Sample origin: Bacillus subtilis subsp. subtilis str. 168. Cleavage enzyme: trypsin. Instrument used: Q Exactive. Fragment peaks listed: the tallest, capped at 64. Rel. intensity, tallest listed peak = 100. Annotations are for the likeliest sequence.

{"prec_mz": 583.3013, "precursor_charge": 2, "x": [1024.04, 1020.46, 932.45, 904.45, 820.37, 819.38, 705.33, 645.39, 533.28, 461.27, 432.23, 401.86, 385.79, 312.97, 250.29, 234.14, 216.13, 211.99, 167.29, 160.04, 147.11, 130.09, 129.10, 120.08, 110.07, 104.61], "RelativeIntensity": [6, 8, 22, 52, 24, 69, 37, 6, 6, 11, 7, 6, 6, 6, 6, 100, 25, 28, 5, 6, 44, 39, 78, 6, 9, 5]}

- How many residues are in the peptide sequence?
  It contains 10 residues.

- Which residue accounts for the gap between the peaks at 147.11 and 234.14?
  The gap comes to 87.03. The residue that fits is serine (S), residue mass 87.03.

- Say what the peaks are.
  * 234.14 = y2
* 129.10 = y1-H2O
* 819.38 = b7
* 147.11 = y1
* 130.09 = y1-NH3
* 705.33 = b6
* 216.13 = y2-H2O
* 932.45 = b8
* 461.27 = y4
* 432.23 = b3
* 533.28 = b4
* 120.08 = immonium F

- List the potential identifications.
  RFQTGDNISK
Confidence: confident, 99%
Next best: none

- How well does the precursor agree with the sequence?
  The error is -0.6 ppm relative to the theoretical m/z of 583.3016.

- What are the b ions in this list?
  b3, b4, b6, b7 and b8.

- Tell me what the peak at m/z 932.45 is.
  For m/z 932.45, the assignment is b8: the first 8 residues (RFQTGDNI), charge 1+.

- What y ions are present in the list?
  y1, y2 and y4.